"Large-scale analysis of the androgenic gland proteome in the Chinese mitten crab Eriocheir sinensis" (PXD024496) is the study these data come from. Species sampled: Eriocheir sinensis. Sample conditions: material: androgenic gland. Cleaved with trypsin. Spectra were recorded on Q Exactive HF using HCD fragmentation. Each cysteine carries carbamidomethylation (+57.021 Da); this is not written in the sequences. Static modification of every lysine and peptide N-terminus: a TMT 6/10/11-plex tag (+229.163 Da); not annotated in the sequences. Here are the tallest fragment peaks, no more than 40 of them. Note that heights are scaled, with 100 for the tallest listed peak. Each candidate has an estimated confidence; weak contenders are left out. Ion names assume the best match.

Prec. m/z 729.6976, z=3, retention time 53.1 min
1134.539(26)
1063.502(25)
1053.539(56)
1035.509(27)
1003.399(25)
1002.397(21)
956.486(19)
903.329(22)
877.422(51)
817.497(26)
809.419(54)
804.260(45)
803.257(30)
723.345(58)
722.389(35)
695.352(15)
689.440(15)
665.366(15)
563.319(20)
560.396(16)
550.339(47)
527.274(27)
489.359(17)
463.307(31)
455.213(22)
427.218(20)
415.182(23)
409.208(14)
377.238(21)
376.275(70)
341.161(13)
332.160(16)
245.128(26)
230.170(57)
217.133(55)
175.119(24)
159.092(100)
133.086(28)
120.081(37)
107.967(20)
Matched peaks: 376.275 (y1); 463.307 (y2); 550.339 (y3); 665.366 (y4); 722.389 (y5); 809.419 (y6); 956.486 (y7); 1053.539 (y8); 527.274 (y8(2+)); 377.238 (b1); 563.319 (b2); 723.345 (b3); 877.422 (b5); 1063.502 (b6); 1134.539 (b7); 695.352 (a3); 1035.509 (a6); 217.133 (int. PF-CO); 245.128 (int. PF); 332.160 (int. PFS); 341.161 (int. PGW); 120.081 (Imm-F); 159.092 (Imm-W); 230.170 (tag ion)
Interpretation: FWCPGWAPFSGN[Deamidated]SSK [99%]
Formula: C97[13C]8H145N21[15N]2O26S
Share of listed intensity explained: 71%
Backbone bonds with an ion: 13 of 14
Protein match: Anti-lipopolysaccharide factor 3 (ALF-3, H6TCF4)
Precursor neutral mass: 2186.071 Da
Order not shown by the fragments: P4-G5